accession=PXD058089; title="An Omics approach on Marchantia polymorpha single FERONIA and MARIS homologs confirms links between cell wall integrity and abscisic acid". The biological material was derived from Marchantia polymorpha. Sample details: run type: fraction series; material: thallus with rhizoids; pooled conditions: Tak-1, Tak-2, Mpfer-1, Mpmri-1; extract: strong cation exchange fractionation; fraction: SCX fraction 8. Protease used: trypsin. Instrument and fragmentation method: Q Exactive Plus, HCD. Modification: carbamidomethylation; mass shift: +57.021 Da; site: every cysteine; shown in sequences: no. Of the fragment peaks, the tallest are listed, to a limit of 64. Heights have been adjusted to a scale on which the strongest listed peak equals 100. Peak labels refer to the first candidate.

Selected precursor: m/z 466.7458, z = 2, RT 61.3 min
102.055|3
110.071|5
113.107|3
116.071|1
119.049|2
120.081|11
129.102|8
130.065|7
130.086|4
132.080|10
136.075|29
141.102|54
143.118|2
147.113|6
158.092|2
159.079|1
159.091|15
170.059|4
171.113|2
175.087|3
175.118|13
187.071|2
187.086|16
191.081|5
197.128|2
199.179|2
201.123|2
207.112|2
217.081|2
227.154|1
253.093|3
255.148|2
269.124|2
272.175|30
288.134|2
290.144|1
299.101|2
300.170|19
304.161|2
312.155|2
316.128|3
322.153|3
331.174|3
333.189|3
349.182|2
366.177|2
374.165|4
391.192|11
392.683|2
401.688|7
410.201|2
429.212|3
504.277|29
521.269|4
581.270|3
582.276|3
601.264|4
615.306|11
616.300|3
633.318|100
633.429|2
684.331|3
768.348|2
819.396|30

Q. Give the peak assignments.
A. 175.118 = y1 +R, 304.161 = y2 +E, 391.192 = y3 +S, 504.277 = y4 +L, 633.318 = y5 +E, 819.396 = y6 +W, 410.201 = y6²⁺, 300.170 = b2 +LW, 429.212 = b3 +E, 158.092 = y1-NH3, 374.165 = y3-NH3, 615.306 = y5-H2O, 401.688 = y6-NH3²⁺, 272.175 = a2, 201.123 = int(LS), 217.081 = int(SE), 288.134 = int(WE-CO), 316.128 = int(WE), 102.055 = imm E, 159.091 = imm W

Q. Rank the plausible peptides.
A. LWELSER (0.99)

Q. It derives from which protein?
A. NADPH-protochlorophyllide oxidoreductase (AXG93_3825s1070, A0A176W842), residues 391 to 397 (not unique: other genes encoding it, 1).

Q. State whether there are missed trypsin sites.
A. Missed sites: 0.

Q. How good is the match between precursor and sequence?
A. Calculated m/z: 466.7454; error: +0.8 ppm.